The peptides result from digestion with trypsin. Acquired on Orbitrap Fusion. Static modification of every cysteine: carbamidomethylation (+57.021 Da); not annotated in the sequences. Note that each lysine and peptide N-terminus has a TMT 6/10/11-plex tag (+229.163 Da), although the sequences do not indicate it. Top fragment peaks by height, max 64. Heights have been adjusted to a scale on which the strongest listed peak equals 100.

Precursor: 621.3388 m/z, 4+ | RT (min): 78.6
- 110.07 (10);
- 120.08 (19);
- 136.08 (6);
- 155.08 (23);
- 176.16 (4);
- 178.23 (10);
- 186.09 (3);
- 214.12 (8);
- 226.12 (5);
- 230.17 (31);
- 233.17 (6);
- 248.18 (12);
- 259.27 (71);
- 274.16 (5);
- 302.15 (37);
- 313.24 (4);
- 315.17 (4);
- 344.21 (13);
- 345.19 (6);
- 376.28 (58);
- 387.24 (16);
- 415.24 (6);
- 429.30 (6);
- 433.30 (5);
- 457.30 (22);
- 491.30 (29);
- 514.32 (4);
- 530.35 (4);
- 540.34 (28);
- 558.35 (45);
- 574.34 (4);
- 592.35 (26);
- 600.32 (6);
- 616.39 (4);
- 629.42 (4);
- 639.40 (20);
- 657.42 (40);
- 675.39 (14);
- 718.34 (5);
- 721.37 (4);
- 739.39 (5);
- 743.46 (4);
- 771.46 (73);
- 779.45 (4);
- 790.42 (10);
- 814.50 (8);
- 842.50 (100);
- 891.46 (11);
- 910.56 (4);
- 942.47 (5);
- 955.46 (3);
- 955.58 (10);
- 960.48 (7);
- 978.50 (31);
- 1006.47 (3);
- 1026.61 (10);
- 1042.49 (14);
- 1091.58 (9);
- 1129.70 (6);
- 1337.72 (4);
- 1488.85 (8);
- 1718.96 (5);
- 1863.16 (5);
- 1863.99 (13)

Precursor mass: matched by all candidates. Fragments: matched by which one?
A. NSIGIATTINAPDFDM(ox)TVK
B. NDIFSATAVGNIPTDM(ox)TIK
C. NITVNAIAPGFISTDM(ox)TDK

It is C, NITVNAIAPGFISTDM(ox)TDK.

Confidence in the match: almost certain, 99%
Ion assignments: 842.50 b6; 771.46 b5; 376.28 y1; 558.35 b3; 657.42 b4; 302.15 int PGF; 978.50 y7-CH4SO; 230.17 cleaved tag; 491.30 y2; 540.34 b3-H2O; 592.35 y3; 155.08 int PG; 457.30 b2; 639.40 b4-H2O; 120.08 immonium F; 675.39 y4-CH4SO; 1042.49 y7; 344.21 b1; 891.46 y6-CH4SO; 790.42 y5-CH4SO; 1026.61 b8; 955.58 b7; 1091.58 y8-CH4SO; 814.50 a6; 214.12 int VN; 429.30 a2; 415.24 int PGFI; 739.39 y4; 226.12 int APG; 315.17 int TVN; 743.46 a5; 574.34 y3-H2O; 721.37 y4-H2O; 629.42 a4; 530.35 a3; 186.09 int NA; 955.46 y6